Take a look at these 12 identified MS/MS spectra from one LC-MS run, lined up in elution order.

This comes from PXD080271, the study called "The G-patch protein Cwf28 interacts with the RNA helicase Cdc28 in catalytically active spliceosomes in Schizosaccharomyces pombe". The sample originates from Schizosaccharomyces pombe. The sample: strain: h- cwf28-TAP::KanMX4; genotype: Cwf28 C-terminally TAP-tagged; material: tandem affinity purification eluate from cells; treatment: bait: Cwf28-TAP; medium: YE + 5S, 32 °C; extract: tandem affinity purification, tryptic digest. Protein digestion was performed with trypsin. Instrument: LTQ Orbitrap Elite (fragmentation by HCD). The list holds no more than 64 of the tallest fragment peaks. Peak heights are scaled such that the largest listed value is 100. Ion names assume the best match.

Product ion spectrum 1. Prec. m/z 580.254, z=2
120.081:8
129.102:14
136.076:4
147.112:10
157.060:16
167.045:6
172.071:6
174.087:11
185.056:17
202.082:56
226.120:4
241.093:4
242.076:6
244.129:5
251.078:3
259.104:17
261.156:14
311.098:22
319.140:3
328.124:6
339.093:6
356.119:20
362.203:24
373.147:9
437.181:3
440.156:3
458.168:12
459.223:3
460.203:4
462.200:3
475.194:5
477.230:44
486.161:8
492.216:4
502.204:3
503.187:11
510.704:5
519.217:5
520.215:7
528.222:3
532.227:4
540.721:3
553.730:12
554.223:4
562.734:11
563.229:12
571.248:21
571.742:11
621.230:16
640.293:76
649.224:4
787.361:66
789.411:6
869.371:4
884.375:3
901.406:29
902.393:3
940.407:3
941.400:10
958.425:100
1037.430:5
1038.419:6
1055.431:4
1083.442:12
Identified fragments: 147.11 y1 +K | 261.16 y2 +N | 362.20 y3 +T | 477.23 y4 +D | 640.29 y5 +Y | 787.36 y6 +F | 901.41 y7 +N | 958.43 y8 +G | 202.08 b2 +SN | 259.10 b3 +G | 373.15 b4 +N | 520.22 b5 +F | 129.10 y1-18 | 244.13 y2-17 | 459.22 y4-18 | 460.20 y4-17 | 884.38 y7-17 | 940.41 y8-18 | 941.40 y8-17 | 528.22 y9-17^2 | 185.06 b2-17 | 241.09 b3-18 | 242.08 b3-17 | 356.12 b4-17 | 502.20 b5-18 | 503.19 b5-17 | 174.09 a2 | 492.22 a5 | 571.25 parent-18^2 | 571.74 parent-17^2 | 172.07 internal NG | 319.14 internal GNF | 120.08 imm(F) | 136.08 imm(Y)
Interpretation: SNGNFYDTNK
Confidence: firm, 99%
Close rivals: n/a

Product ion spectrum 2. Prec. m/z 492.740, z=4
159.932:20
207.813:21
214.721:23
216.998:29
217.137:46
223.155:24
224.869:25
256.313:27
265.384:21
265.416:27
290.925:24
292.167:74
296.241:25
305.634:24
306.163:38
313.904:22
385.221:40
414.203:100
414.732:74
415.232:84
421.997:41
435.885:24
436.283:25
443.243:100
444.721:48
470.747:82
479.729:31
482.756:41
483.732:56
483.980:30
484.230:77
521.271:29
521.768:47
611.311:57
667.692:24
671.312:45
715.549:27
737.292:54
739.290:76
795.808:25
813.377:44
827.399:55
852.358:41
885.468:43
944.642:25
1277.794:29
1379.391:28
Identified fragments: 292.17 y5^2 | 827.40 y7 +ED | 414.20 y7^2 | 470.75 y8^2 +I | 521.27 y9^2 +T | 385.22 b3 +IRD | 611.31 b5 +PE | 306.16 b5^2 | 813.38 b7 +SD
Interpretation: IRDPESDNTIEDTHVAR
Confidence: good, 90%
Close rivals: n/a

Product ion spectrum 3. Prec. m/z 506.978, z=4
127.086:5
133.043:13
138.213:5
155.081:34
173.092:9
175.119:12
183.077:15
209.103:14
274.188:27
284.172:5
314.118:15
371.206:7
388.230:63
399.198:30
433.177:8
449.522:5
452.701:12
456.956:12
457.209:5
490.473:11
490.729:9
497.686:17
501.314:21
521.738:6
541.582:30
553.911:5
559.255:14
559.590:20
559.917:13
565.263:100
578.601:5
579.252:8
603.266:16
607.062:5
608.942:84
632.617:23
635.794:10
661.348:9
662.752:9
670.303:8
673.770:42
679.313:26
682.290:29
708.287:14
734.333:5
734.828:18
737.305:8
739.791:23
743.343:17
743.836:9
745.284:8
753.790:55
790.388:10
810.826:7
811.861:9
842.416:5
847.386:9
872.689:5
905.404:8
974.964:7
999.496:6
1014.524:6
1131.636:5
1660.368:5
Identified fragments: 175.12 y1 +R | 274.19 y2 +V | 388.23 y3 +N | 501.31 y4 +L | 661.35 y5 +C[Carbamidomethyl] | 790.39 y6 +E | 905.40 y7 +D | 521.74 y8^2 +H | 579.25 y9^2 +D | 635.79 y10^2 +L | 679.31 y11^2 +S | 743.34 y12^2 +Q | 811.86 y13^2 +H | 541.58 y13^3 | 847.39 y14^2 +A | 565.26 y14^3 | 608.94 y15^3 +M | 456.96 y15^4 | 632.62 y16^3 +A | 371.21 y3-17 | 670.30 y11-18^2 | 734.33 y12-18^2 | 734.83 y12-17^2 | 183.08 b2-18 | 314.12 b3-18 | 737.31 b7-18 | 673.77 b12-18^2 | 753.79 b13-18^2 | 810.83 b14-17^2 | 173.09 a2 | 209.10 internal AH | 133.04 imm(C(cam)) | 457.21 y15^4+i
Interpretation: EAMAHQSLDHDEC[Carbamidomethyl]LNVR
Confidence: firm, 99%
Close rivals: n/a

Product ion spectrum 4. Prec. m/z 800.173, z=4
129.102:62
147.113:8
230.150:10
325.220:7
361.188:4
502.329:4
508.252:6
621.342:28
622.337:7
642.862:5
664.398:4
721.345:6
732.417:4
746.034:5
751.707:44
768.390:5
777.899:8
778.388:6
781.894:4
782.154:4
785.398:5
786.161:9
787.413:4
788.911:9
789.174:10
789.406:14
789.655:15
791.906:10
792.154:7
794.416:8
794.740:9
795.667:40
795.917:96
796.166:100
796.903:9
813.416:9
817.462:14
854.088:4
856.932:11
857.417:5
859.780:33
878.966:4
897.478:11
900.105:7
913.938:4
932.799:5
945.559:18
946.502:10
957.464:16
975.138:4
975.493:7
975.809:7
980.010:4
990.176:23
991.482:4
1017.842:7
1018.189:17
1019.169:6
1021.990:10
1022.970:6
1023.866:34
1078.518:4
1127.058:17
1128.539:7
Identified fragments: 147.11 y1 +K | 502.33 y4 +VQK | 732.42 y6 +TE | 721.35 y12^2 | 777.90 y13^2 +L | 813.42 y14^2 +A | 856.93 y15^2 +S | 913.94 y16^2 +N | 957.46 y17^2 +S | 1021.99 y18^2 +E | 1078.52 y19^2 +L | 1127.06 y20^2 +P | 751.71 y20^3 | 794.42 y21^3 +K | 859.78 y23^3 +PV | 897.48 y24^3 +L | 946.50 y25^3 +F | 990.18 y26^3 +M | 1023.87 y27^3 +T | 230.15 b2 +KT | 361.19 b3 +M | 508.25 b4 +F | 621.34 b5 +L | 817.46 b7 +PV | 945.56 b8 +K | 642.86 b11^2 +PLE | 1017.84 b27^3 | 129.10 y1-18 | 795.67 parent-18^4 | 795.92 parent-17^4 | 325.22 internal PVK | 664.40 internal PVKPLE | 796.17 parent-17^4+i
Interpretation: KTMFLPVKPLESNSALNSQNEHTEVQKK
Confidence: firm, 99%
Close rivals: n/a

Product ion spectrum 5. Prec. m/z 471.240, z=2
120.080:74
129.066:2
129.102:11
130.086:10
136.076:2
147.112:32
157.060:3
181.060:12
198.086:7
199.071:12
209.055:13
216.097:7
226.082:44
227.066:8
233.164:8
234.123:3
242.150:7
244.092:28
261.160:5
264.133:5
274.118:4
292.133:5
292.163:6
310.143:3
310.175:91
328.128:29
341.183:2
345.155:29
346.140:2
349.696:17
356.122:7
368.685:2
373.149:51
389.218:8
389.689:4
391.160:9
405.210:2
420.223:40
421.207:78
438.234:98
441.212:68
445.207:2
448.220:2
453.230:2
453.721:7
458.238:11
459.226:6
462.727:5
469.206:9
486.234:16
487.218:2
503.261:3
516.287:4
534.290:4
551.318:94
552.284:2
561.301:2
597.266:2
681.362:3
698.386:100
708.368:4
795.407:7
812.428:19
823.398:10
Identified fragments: 147.11 y1 +K | 310.18 y2 +Y | 438.23 y3 +Q | 551.32 y4 +L | 698.39 y5 +F | 349.70 y5^2 | 812.43 y6 +N | 244.09 b2 +EN | 391.16 b3 +F | 129.10 y1-18 | 130.09 y1-17 | 292.16 y2-18 | 420.22 y3-18 | 421.21 y3-17 | 534.29 y4-17 | 681.36 y5-17 | 341.18 y5-17^2 | 795.41 y6-17 | 226.08 b2-18 | 227.07 b2-17 | 373.15 b3-18 | 486.23 b4-18 | 487.22 b4-17 | 216.10 a2 | 462.73 parent-17^2 | 233.16 internal FL-28 | 242.15 internal LQ | 261.16 internal FL | 389.22 internal FLQ | 405.21 internal LQY | 503.26 internal NFLQ | 552.28 internal FLQY | 120.08 imm(F) | 136.08 imm(Y)
Interpretation: ENFLQYK
Confidence: firm, 99%
Close rivals: n/a

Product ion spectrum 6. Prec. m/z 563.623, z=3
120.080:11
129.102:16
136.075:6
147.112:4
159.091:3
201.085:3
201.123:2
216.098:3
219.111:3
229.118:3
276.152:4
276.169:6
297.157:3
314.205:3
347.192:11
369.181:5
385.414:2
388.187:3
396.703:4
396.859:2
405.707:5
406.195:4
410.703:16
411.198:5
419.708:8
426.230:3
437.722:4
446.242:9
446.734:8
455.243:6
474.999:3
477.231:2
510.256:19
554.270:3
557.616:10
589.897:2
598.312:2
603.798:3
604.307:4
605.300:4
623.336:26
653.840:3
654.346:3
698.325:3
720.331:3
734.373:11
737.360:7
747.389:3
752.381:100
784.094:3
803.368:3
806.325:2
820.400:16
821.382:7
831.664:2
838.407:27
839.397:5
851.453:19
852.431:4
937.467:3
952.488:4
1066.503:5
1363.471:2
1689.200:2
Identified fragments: 147.11 y1 +K | 276.15 y2 +E | 347.19 y3 +A | 510.26 y4 +Y | 623.34 y5 +L | 752.38 y6 +E | 851.45 y7 +V | 426.23 y7^2 | 952.49 y8 +T | 276.17 b2 +FK | 737.36 b6 | 369.18 b6^2 | 838.41 b7 +T | 419.71 b7^2 | 937.47 b8 +V | 1066.50 b9 +E | 129.10 y1-18 | 734.37 y6-18 | 605.30 b5-18 | 720.33 b6-17 | 820.40 b7-18 | 821.38 b7-17 | 410.70 b7-18^2 | 411.20 b7-17^2 | 557.62 parent-18^3 | 201.09 internal AE | 201.12 internal TV | 216.10 internal NT | 219.11 internal FA | 229.12 internal VE | 388.19 internal ELY-18 | 406.20 internal ELY | 477.23 internal ELYA | 120.08 imm(F) | 136.08 imm(Y)
Interpretation: FKFAENTVELYAEK
Confidence: firm, 99%
Close rivals: n/a

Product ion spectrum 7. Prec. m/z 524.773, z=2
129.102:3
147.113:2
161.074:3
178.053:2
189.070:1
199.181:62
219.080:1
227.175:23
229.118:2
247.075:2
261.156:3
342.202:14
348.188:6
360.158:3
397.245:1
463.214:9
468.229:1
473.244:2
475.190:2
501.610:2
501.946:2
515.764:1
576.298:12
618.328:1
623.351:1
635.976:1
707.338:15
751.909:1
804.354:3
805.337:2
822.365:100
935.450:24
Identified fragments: 147.11 y1 +K | 261.16 y2 +N | 348.19 y3 +S | 463.21 y4 +D | 576.30 y5 +L | 707.34 y6 +M | 822.37 y7 +D | 935.45 y8 +L | 468.23 y8^2 | 227.18 b2 +LL | 342.20 b3 +D | 473.24 b4 +M | 129.10 y1-18 | 804.35 y7-18 | 805.34 y7-17 | 199.18 a2 | 515.76 parent-18^2 | 219.08 internal DM-28 | 229.12 internal LD | 247.08 internal DM | 360.16 internal LDM
Interpretation: LLDMLDSNK
Confidence: good, 90%
Close rivals: n/a

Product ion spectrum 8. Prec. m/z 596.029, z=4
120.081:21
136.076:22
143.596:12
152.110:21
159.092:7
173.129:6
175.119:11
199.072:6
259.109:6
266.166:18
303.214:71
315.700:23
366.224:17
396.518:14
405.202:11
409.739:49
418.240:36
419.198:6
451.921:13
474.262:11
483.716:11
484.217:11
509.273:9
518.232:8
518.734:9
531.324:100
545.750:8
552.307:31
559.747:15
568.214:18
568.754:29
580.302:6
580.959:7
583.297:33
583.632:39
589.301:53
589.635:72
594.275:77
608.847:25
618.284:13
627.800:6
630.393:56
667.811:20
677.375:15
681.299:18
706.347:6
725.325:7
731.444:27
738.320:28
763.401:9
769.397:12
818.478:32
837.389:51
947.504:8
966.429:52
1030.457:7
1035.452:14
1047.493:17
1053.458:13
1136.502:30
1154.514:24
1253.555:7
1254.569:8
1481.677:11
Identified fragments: 175.12 y1 +R | 545.75 y9^2 | 594.28 y10^2 +P | 396.52 y10^3 | 667.81 y11^2 +F | 725.33 y12^2 +D | 769.40 b7 | 1047.49 b9 +YD | 1030.46 b9-17 | 120.08 imm(F) | 136.08 imm(Y)
Interpretation: GITHVFNYDFPGNTEDYVHR
Confidence: good, 90%
Close rivals: n/a

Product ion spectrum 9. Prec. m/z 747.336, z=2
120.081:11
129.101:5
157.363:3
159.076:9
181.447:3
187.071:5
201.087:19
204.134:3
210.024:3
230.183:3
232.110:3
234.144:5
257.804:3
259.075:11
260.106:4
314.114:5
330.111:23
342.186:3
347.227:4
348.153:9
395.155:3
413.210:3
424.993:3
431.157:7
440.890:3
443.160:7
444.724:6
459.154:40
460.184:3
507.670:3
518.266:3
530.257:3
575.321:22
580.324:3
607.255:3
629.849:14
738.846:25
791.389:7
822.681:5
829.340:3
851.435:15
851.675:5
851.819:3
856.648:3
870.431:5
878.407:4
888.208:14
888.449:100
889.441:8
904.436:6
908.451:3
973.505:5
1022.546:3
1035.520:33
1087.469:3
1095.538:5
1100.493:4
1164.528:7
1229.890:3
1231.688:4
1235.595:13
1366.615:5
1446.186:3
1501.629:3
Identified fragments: 234.14 y2 +SK | 347.23 y3 +L | 575.32 y5 +PM | 791.39 y7 +TD | 888.45 y8 +P | 444.72 y8^2 | 1035.52 y9 +F | 518.27 y9^2 | 1235.60 y11 +AE | 259.08 b2 +[Gln->pyro-Glu]-QM[Oxidation] | 330.11 b3 +A | 459.15 b4 +E | 129.10 y1-18 | 870.43 y8-18 | 395.16 b4-64 | 431.16 a4 | 201.09 internal AE | 342.19 internal PML | 348.15 internal AEF | 120.08 imm(F)
Interpretation: [Gln->pyro-Glu]-QM[Oxidation]AEFPTDPMLSK
Confidence: firm, 99%
Close rivals: n/a

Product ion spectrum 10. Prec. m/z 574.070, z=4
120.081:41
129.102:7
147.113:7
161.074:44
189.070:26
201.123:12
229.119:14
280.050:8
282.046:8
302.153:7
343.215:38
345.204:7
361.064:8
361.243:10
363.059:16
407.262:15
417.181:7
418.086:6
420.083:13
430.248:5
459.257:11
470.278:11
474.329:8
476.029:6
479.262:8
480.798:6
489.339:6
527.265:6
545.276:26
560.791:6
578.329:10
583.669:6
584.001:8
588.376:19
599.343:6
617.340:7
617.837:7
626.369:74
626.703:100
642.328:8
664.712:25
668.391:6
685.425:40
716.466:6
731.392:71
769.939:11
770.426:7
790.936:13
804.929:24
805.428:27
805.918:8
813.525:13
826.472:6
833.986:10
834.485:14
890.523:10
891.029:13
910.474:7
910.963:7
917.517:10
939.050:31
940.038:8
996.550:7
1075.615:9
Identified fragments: 147.11 y1 +K | 361.24 y3 +TI | 474.33 y4 +I | 588.38 y5 +N | 685.43 y6 +P | 343.22 y6^2 | 769.94 y13^2 | 826.47 y14^2 +L | 583.67 y15^3 +P | 430.25 b4 | 545.28 b5 +D | 642.33 b6 +P | 560.79 b10^2 | 617.34 b11^2 +L | 731.39 b13^2 +LD | 804.93 b14^2 +F | 910.47 b16^2 +PN | 129.10 y1-18 | 668.39 y6-17 | 527.27 b5-18 | 302.15 internal GML | 417.18 internal GMLD | 479.26 internal LEVH | 120.08 imm(F) | 584.00 y15^3+i | 617.84 b11^2+i | 805.43 b14^2+i
Interpretation: KGMLDPLEVHLLDFPNITIK
Confidence: firm, 99%
Close rivals: n/a

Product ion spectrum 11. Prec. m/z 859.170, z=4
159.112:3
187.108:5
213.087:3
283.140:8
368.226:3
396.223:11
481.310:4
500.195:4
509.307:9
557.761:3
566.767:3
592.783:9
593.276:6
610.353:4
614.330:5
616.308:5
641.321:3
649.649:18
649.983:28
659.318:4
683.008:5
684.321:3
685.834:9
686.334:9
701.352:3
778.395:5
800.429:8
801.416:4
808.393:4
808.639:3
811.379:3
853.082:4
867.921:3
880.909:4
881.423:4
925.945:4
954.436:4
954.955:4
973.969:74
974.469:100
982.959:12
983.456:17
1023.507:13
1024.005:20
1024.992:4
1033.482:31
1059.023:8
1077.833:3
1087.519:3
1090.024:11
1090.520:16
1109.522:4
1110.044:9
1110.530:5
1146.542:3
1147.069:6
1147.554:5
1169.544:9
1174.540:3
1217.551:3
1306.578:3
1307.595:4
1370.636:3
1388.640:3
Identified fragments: 1169.54 y10 | 811.38 y14^2 | 867.92 y15^2 +I | 973.97 y17^2 +PD | 649.65 y17^3 | 1023.51 y18^2 +V | 1059.02 y19^2 +A | 187.11 b2 +VS | 616.31 b6 | 800.43 b8 +AL | 159.11 a2 | 283.14 internal PAN | 500.20 internal PESAD | 614.33 internal PANFAL | 649.98 y17^3+i | 974.47 y17^2+i | 1024.01 y18^2+i
Interpretation: VSPANFALSAEETAVPDIAMLHPESADFQTFK
Confidence: good, 90%
Close rivals: n/a

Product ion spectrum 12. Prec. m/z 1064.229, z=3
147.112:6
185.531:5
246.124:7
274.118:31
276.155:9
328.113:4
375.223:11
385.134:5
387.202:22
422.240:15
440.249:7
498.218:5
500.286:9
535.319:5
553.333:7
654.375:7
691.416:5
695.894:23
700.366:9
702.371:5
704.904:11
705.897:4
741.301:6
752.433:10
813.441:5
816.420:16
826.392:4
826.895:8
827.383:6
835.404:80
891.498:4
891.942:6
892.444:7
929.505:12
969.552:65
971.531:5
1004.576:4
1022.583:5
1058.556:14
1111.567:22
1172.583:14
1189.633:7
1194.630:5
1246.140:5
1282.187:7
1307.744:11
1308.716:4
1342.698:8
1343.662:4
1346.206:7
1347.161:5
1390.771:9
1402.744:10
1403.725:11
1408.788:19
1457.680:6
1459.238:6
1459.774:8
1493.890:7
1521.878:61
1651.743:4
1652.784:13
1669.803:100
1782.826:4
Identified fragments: 147.11 y1 +K | 276.16 y2 +E | 375.22 y3 +V | 702.37 y6 +NNV | 816.42 y7 +N | 929.51 y8 +L | 1058.56 y9 +E | 1172.58 y10 +N | 1342.70 y12 +GL | 1669.80 y15 +PDD | 835.40 y15^2 | 891.94 y16^2 +I | 1111.57 y21^2 | 1346.21 y25^2 | 1402.74 y26^2 +L | 274.12 b2 +SW | 387.20 b3 +I | 500.29 b4 +L | 700.37 b6 +EA | 813.44 b7 +L | 969.55 b8 +R | 1307.74 b12 | 654.38 b12^2 | 1408.79 b13 +T | 704.90 b13^2 | 1521.88 b14 +I | 1652.78 y15-17 | 826.39 y15-18^2 | 826.90 y15-17^2 | 1390.77 b13-18 | 695.89 b13-18^2 | 752.43 b14-18^2 | 246.12 a2 | 1493.89 a14 | 328.11 internal PDD | 385.13 internal PDDG | 440.25 internal PGAIT | 498.22 internal PDDGL | 553.33 internal PGAITI | 892.44 y16^2+i
Interpretation: SWILEALRPGAITIPDDGLNELNNNVVEK
Confidence: firm, 99%
Close rivals: n/a